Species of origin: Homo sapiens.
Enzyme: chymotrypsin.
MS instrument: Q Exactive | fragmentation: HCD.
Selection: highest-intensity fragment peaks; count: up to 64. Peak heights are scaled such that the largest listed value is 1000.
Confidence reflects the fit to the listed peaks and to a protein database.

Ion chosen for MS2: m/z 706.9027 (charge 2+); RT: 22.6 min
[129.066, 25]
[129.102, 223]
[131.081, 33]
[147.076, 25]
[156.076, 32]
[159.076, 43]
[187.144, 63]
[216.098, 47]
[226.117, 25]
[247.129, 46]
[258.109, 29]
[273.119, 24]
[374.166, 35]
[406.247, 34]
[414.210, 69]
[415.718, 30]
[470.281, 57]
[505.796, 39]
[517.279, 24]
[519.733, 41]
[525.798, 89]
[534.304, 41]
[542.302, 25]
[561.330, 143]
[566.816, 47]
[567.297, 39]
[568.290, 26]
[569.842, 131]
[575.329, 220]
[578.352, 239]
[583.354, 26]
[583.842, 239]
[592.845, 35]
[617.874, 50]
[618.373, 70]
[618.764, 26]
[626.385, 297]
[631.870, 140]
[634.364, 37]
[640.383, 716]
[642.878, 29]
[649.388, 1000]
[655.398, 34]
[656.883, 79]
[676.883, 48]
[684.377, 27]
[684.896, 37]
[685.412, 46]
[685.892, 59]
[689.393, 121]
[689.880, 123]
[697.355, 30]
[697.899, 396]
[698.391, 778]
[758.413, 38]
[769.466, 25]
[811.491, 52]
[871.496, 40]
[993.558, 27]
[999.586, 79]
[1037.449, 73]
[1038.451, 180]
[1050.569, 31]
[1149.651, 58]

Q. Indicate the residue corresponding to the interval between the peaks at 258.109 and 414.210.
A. Gap of 156.101 observed, consistent with residue mass 156.101 for arginine (R).

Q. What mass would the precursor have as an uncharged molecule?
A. Computed: 1411.791 Da. Method: (m/z − 1.00728) × 2.

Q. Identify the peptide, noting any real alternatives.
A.
1. GAERKIRQAGVID (near certain, 99%)

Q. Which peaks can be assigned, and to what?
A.
129.07,b2+
247.13,y2+
258.11,b3+
406.25,b7++
414.21,b4+
470.28,b8++
505.80,b9++
525.80,b10-NH3++
534.30,b10++
542.30,b5+
569.84,y10-NH3++
575.33,b11-NH3++
578.35,y10++
583.84,b11++
631.87,b12-NH3++
634.36,y11-NH3++
640.38,b12++
642.88,y11++
655.40,b6+
697.90,precursor-H2O++
698.39,precursor-NH3++
758.41,y7+
811.49,b7+
871.50,y8+
993.56,b9-NH3+
999.59,y9+
1050.57,b10-NH3+
1149.65,b11-NH3+

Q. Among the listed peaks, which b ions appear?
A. b2, b3, b4, b5, b6, b7, b8, b9, b10, b11 and b12.